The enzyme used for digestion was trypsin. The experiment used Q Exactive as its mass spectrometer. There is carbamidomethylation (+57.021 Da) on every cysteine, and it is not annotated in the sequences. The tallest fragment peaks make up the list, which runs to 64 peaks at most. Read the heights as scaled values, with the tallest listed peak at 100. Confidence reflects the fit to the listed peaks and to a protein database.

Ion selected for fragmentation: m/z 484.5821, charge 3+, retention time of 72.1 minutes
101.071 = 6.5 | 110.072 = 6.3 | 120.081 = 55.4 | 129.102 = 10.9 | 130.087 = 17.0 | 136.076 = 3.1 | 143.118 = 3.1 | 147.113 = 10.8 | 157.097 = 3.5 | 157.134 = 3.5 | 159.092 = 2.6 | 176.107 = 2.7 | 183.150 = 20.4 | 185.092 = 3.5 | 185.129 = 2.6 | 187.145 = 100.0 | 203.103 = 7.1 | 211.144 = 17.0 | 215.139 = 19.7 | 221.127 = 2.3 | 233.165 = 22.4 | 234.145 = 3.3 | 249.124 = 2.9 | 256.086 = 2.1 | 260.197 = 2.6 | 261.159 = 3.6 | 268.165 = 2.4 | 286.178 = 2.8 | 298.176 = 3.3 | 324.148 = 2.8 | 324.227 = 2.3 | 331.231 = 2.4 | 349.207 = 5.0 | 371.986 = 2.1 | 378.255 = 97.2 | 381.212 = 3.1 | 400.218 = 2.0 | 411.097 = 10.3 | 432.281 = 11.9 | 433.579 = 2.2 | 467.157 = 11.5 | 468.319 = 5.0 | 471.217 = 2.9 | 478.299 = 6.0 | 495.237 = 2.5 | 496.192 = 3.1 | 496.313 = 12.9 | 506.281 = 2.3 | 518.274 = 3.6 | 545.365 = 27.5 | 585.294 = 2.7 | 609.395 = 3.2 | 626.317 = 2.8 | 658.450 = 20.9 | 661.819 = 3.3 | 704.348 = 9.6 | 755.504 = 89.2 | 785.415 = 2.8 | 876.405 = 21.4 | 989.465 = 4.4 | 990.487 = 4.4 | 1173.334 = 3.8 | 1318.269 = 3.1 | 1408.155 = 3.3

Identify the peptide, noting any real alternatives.
IFTTIGDWHFSK (99%)

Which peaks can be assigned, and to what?
147.113 is y(1); 234.145 is y(2); 381.212 is y(3); 518.274 is y(4); 704.348 is y(5); 876.405 is y(7); 989.465 is y(8); 495.237 is y(8) 2+; 261.159 is b(2); 129.102 is y(1)-H2O; 130.087 is y(1)-NH3; 233.165 is a(2); 496.192 is internal GDWH; 110.072 is immonium H; 120.081 is immonium F; 159.092 is immonium W
Likely interfering peptide: TLPLITALK [z=2] - 215.139 is b(2); 260.197 is y(2); 331.231 is y(3); 432.281 is y(4); 545.365 is y(5); 658.450 is y(6); 755.504 is y(7)